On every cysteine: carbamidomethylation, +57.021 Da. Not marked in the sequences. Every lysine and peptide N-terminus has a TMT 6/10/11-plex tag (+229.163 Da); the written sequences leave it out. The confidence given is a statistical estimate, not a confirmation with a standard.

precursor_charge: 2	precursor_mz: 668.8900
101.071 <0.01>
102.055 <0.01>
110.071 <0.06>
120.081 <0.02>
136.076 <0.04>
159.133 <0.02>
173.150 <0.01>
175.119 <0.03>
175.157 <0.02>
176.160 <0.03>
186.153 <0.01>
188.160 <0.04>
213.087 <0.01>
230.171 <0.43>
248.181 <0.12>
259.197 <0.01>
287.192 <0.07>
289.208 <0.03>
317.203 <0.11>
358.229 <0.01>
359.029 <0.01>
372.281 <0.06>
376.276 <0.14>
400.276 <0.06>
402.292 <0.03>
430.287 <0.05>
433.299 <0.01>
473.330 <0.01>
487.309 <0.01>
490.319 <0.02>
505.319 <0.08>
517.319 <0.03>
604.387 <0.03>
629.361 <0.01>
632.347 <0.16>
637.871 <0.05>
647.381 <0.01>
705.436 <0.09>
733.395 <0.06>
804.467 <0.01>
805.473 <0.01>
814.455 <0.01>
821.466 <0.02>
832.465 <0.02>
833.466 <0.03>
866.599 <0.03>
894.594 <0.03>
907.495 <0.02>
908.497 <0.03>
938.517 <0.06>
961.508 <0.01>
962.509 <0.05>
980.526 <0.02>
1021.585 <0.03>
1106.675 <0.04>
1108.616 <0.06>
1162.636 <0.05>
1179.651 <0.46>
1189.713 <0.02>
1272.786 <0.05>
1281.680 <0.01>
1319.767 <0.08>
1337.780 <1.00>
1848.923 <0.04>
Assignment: SLSDTVEK
Chance of being right: 0.99
Modifications: only the fixed ones
Chemical formula: C52[13C]8H103N11[15N]2O20
Theoretical neutral mass: 1335.7651 Da
Precursor mass error: +0.2 ppm
Explained intensity: 32%
Bond coverage: 7 of 7
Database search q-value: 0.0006
Source protein: Dynactin subunit 1 (DCTN1, Q14203)
Protein positions: 1194-1201
Neutral mass: 1335.765 Da
Peak assignments: {"imm E": 102.06, "intact tag": 230.17, "a_1": 289.21, "b_1": 317.20, "y_1": 376.28, "a_2": 402.29, "b_2": 430.29, "y_2-18": 487.31, "y_2": 505.32, "b_3": 517.32, "y_3": 604.39, "b_4": 632.35, "y_4": 705.44, "b_5": 733.40, "a_6": 804.47, "a_6 isotope": 805.47, "b_6-18": 814.46, "b_6": 832.47, "y_6": 907.50, "b_7": 961.51}

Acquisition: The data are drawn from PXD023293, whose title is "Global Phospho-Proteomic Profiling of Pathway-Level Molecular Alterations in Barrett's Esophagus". Sample: Homo sapiens. The sample: material: esophageal biopsy; multiplexed: Barrett's esophagus, paired adjacent normal and non-Barrett's control biopsies. The peptides result from digestion with trypsin. The instrument used was Q Exactive HF-X. Fragment peaks have been charge-reduced to 1+ wherever their charge could be determined.